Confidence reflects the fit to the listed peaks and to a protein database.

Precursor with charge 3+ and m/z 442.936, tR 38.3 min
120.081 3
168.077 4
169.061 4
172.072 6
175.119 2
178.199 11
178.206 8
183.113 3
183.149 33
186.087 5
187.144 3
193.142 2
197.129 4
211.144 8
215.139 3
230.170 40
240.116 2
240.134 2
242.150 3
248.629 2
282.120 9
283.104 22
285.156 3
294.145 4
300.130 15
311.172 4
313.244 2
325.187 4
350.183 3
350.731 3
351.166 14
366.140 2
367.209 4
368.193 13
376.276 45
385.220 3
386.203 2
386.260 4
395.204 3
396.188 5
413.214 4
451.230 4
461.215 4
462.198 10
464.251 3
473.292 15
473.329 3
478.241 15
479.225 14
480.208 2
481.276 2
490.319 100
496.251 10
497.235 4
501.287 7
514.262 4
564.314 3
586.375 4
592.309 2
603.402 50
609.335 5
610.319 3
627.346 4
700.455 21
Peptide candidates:
- QGNLTLPLNK[TMT6plex], probability 99%
Modified residues: a TMT 6/10/11-plex tag on K10 | Elemental formula: C56[13C]4H104N15[15N]O17 | Explained intensity: 74% | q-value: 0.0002 | Protein match: NAD kinase 2, mitochondrial (Nadk2, Q8C5H8) | Location: 351-360
Interpreted peaks: 168.077 (b2-H2O), 169.061 (b2-NH3), 172.072 (internal-GN), 183.149 (internal-LP-CO), 186.087 (b2), 187.144 (internal-LT-CO), 197.129 (internal-LT-H2O), 211.144 (internal-LP), 215.139 (internal-LT), 230.170 (tag ion), 282.120 (b3-H2O), 283.104 (b3-NH3), 285.156 (internal-GNL), 300.130 (b3), 325.187 (internal-PLN), 350.731 (y4++), 376.276 (y1), 385.220 (a4), 386.203 (internal-GNLT), 395.204 (b4-H2O), 396.188 (b4-NH3), 413.214 (b4), 473.292 (y2-NH3), 490.319 (y2), 496.251 (b5-H2O), 497.235 (b5-NH3), 514.262 (b5), 586.375 (y3-NH3), 603.402 (y3), 609.335 (b6-H2O), 610.319 (b6-NH3), 627.346 (b6), 700.455 (y4)

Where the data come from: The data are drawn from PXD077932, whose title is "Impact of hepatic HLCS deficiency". Origin (species): Mus musculus. Sample conditions: run type: fraction series; material: liver; genotype: Hlcs floxed; time: 24 h fasted; tmt mix: eGFP-injected control and iCre-injected Hlcs liver knockout; fraction: 2. The digesting enzyme was trypsin. Run on Orbitrap Fusion Lumos, fragmented with HCD.